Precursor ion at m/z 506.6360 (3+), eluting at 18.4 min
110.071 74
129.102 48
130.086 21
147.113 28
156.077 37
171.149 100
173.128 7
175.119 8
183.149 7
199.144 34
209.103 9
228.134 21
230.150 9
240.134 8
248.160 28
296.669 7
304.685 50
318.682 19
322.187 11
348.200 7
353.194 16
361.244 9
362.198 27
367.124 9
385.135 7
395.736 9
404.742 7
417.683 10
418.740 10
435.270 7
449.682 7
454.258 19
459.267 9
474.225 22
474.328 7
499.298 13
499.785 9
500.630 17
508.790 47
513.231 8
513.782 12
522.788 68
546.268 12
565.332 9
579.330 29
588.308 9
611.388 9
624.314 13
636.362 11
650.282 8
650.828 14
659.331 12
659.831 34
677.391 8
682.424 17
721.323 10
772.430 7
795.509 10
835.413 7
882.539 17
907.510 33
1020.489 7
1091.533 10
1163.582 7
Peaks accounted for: {"y(1) +K": 147.113, "y(2) +T": 248.160, "y(3) +L": 361.244, "y(4) +L": 474.328, "y(5) +H": 611.388, "y(6) +A": 682.424, "y(7) +L": 795.509, "y(8) +S": 882.539, "b(4)": 499.298, "b(5) +H": 636.362, "b(5) 2+": 318.682, "b(6) 2+ +S": 362.198, "b(7) 2+ +L": 418.740, "b(8) +A": 907.510, "b(8) 2+": 454.258, "b(9) 2+ +H": 522.788, "b(10) 2+ +L": 579.330, "y(1)-H2O": 129.102, "y(1)-NH3": 130.086, "y(2)-H2O": 230.150, "b(6)-H2O 2+": 353.194, "b(9)-H2O 2+": 513.782, "b(12)-H2O 2+": 677.391, "precursor-H2O 3+": 500.630, "internal-AH": 209.103, "internal-LAH": 322.187, "internal-LAHL": 435.270, "imm. H": 110.071}
Suggested sequence: IRQTHSLAHLLTK
ID confidence: 99%
Chemical formula: C67H116N22O18; Matched intensity: 50%; Bond coverage: 9 of 12; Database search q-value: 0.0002; From protein: Cardiotrophin-1 (CTF1, Q16619); Location: 27-39

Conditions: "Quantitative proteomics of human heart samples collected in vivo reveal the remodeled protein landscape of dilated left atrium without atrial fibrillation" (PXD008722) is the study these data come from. Biological source: Homo sapiens. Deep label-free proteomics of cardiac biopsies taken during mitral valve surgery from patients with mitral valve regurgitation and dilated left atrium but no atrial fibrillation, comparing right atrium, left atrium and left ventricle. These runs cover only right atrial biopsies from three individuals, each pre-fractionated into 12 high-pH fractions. Experimental condition: material: right atrium biopsy; clinical group: mitral valve regurgitation; fraction: 6. The proteins were cleaved with trypsin. MS/MS on Q Exactive, fragmentation by HCD.